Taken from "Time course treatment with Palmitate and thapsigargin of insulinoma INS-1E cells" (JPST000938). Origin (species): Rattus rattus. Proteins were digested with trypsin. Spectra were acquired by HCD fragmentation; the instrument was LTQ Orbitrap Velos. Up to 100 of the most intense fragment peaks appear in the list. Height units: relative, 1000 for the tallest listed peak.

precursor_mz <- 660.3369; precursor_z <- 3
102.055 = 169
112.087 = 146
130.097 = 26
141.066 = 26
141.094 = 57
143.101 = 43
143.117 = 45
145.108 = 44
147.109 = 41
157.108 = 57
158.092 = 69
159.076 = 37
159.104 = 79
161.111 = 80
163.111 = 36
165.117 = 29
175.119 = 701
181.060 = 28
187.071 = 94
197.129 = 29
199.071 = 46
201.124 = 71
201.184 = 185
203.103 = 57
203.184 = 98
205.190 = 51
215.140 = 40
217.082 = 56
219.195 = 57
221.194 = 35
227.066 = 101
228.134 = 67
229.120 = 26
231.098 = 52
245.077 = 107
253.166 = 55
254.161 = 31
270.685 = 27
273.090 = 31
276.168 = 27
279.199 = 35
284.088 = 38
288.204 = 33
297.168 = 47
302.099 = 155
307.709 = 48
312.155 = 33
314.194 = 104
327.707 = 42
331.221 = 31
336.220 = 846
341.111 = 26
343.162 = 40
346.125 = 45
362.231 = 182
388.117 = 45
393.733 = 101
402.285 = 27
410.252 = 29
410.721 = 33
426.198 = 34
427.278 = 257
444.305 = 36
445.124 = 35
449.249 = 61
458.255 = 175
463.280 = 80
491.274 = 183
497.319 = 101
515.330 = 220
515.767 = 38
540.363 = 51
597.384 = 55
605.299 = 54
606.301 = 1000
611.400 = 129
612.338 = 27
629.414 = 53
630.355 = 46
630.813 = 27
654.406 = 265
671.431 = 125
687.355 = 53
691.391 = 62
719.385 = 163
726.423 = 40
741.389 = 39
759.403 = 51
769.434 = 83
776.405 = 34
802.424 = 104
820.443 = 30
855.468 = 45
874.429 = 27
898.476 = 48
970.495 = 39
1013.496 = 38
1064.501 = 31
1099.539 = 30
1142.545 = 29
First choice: (+304.21)-GEDLTEDEDGGIIRR (almost certain)
Modified residues: an iTRAQ 8-plex tag on the N-terminus; Elemental formula: C74[13C]7H135N24[15N]O32; Calculated mass: 1977.9910 Da; Mass error: -1.1 ppm; Share of listed intensity explained: 72%; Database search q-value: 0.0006; From protein: Peptidyl-prolyl cis-trans isomerase FKBP4 (Fkbp4, Q9QVC8); Residues: 139-153; Order not fixed by the main ion series: none
Ions assigned:
  102.055 immonium E
  112.087 immonium R-NH3
  157.108 y1-H2O
  158.092 y1-NH3
  175.119 y1
  197.129 int(LT-H2O)
  201.124 int(DL-CO)
  203.103 int(TE-CO)
  215.140 int(LT)
  217.082 int(ED-CO)
  227.066 int(ED-H2O)
  228.134 int(GGI)
  229.120 int(DL)
  231.098 int(TE)
  245.077 int(ED)
  270.685 y4-NH3^2+
  279.199 y4^2+
  284.088 int(EDG-H2O)
  302.099 int(EDG)
  307.709 y5^2+
  314.194 y2-NH3
  327.707 y6-NH3^2+
  331.221 y2
  336.220 y6^2+
  343.162 int(DGGI)
  346.125 int(TED)
  362.231 b1
  393.733 y7^2+
  427.278 y3-NH3
  444.305 y3
  449.249 y8-H2O^2+
  458.255 y8^2+
  463.280 a2
  491.274 b2
  515.767 y9^2+
  540.363 y4-NH3
  597.384 y5-NH3
  606.301 b3
  630.813 y11^2+
  654.406 y6-NH3
  671.431 y6
  687.355 y12^2+
  691.391 a4
  719.385 b4
  769.434 y7-NH3
  802.424 b5-H2O
  820.443 b5
  898.476 y8-NH3
  1013.496 y9-NH3
  1064.501 b7
  1142.545 y10-NH3